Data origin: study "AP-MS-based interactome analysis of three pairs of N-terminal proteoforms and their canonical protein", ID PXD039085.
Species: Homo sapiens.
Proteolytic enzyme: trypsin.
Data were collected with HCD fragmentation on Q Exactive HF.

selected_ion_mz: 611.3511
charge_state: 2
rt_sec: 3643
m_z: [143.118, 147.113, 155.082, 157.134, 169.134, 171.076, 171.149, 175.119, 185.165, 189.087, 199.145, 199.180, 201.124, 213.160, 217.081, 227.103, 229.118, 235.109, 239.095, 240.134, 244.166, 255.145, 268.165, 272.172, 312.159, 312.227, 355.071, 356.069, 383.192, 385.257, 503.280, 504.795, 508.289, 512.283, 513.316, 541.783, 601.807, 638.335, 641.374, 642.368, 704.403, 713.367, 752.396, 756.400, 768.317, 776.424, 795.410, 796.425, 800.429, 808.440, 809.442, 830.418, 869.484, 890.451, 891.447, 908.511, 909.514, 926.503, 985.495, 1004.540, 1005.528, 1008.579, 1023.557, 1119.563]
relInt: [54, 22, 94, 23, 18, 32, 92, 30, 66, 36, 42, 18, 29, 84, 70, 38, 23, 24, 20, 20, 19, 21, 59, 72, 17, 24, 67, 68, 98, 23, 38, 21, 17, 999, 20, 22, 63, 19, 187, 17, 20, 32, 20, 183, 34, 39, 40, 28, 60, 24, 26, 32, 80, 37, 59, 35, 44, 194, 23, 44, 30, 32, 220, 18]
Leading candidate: VVPGLDGAQIPR, probability 0.99
Theoretical neutral mass: 1220.6877 Da
Matched intensity: 62%
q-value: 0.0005
Source protein: Fatty acid synthase (FASN, P49327)
Position in protein: 1160-1171
Taxon: Homo sapiens
Observed mass: 1220.688 Da
Cleavage: one end was not made by the enzyme
Order not shown by the fragments: G7-A8
Matched peaks: 155.082 -> int PG, 171.149 -> a2, 175.119 -> y1, 199.145 -> b2, 201.124 -> int LD-28, 229.118 -> int LD, 255.145 -> y2-17, 268.165 -> int PGL, 272.172 -> y2, 383.192 -> int PGLD, 385.257 -> y3, 503.280 -> y10-18^2+, 512.283 -> y10^2+, 513.316 -> y4, 641.374 -> y6, 756.400 -> y7, 869.484 -> y8, 926.503 -> y9, 1023.557 -> y10